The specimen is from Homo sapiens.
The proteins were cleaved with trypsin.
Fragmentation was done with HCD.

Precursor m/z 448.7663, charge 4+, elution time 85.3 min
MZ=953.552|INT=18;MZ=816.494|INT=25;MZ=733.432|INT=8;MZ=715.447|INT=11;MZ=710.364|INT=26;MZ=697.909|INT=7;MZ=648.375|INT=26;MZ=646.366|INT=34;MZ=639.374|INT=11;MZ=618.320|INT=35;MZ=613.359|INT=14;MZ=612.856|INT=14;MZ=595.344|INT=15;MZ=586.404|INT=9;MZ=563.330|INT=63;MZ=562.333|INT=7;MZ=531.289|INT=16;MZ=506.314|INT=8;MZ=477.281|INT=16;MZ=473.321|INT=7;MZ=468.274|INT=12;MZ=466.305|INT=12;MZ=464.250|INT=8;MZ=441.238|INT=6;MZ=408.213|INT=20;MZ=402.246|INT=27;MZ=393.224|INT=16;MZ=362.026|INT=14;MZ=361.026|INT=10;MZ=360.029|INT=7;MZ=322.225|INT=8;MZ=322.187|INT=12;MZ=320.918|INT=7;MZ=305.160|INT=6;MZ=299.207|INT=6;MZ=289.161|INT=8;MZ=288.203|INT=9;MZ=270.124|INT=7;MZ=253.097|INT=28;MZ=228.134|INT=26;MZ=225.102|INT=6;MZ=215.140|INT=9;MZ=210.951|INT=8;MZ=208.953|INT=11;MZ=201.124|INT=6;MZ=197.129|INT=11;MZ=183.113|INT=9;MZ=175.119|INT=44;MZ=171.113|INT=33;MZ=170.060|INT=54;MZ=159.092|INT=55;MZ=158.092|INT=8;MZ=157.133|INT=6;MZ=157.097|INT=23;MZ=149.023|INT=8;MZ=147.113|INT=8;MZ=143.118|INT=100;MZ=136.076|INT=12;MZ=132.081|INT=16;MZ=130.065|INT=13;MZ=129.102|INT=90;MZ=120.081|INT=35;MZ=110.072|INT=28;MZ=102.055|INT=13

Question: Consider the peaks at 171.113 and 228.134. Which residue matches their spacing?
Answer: The step is 57.021; glycine (G) has residue mass 57.021 and matches it.

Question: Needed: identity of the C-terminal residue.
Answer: Arginine, symbol R.

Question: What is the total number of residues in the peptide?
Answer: 18 residues long.

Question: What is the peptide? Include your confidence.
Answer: AVGVAVATGLHTELGKIR, probability 99%

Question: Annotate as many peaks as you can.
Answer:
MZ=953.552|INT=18 [y8];MZ=816.494|INT=25 [y7];MZ=733.432|INT=8 [y14(2+)];MZ=715.447|INT=11 [y6];MZ=710.364|INT=26 [unassigned];MZ=697.909|INT=7 [y13(2+)];MZ=648.375|INT=26 [y12(2+)];MZ=646.366|INT=34 [unassigned];MZ=639.374|INT=11 [y12-H2O(2+)];MZ=618.320|INT=35 [unassigned];MZ=613.359|INT=14 [y11(2+) iso1];MZ=612.856|INT=14 [y11(2+)];MZ=595.344|INT=15 [unassigned];MZ=586.404|INT=9 [y5];MZ=563.330|INT=63 [unassigned];MZ=562.333|INT=7 [y10(2+)];MZ=531.289|INT=16 [unassigned];MZ=506.314|INT=8 [unassigned];MZ=477.281|INT=16 [y8(2+)];MZ=473.321|INT=7 [y4];MZ=468.274|INT=12 [y8-H2O(2+)];MZ=466.305|INT=12 [unassigned];MZ=464.250|INT=8 [unassigned];MZ=441.238|INT=6 [unassigned];MZ=408.213|INT=20 [unassigned];MZ=402.246|INT=27 [unassigned];MZ=393.224|INT=16 [unassigned];MZ=362.026|INT=14 [unassigned];MZ=361.026|INT=10 [unassigned];MZ=360.029|INT=7 [unassigned];MZ=322.225|INT=8 [unassigned];MZ=322.187|INT=12 [unassigned];MZ=320.918|INT=7 [unassigned];MZ=305.160|INT=6 [unassigned];MZ=299.207|INT=6 [internal-LGK];MZ=289.161|INT=8 [unassigned];MZ=288.203|INT=9 [y2];MZ=270.124|INT=7 [unassigned];MZ=253.097|INT=28 [unassigned];MZ=228.134|INT=26 [b3];MZ=225.102|INT=6 [unassigned];MZ=215.140|INT=9 [unassigned];MZ=210.951|INT=8 [unassigned];MZ=208.953|INT=11 [unassigned];MZ=201.124|INT=6 [unassigned];MZ=197.129|INT=11 [unassigned];MZ=183.113|INT=9 [unassigned];MZ=175.119|INT=44 [y1];MZ=171.113|INT=33 [b2];MZ=170.060|INT=54 [unassigned];MZ=159.092|INT=55 [unassigned];MZ=158.092|INT=8 [y1-NH3];MZ=157.133|INT=6 [unassigned];MZ=157.097|INT=23 [unassigned];MZ=149.023|INT=8 [unassigned];MZ=147.113|INT=8 [unassigned];MZ=143.118|INT=100 [a2];MZ=136.076|INT=12 [unassigned];MZ=132.081|INT=16 [unassigned];MZ=130.065|INT=13 [unassigned];MZ=129.102|INT=90 [unassigned];MZ=120.081|INT=35 [unassigned];MZ=110.072|INT=28 [imm. H];MZ=102.055|INT=13 [imm. E]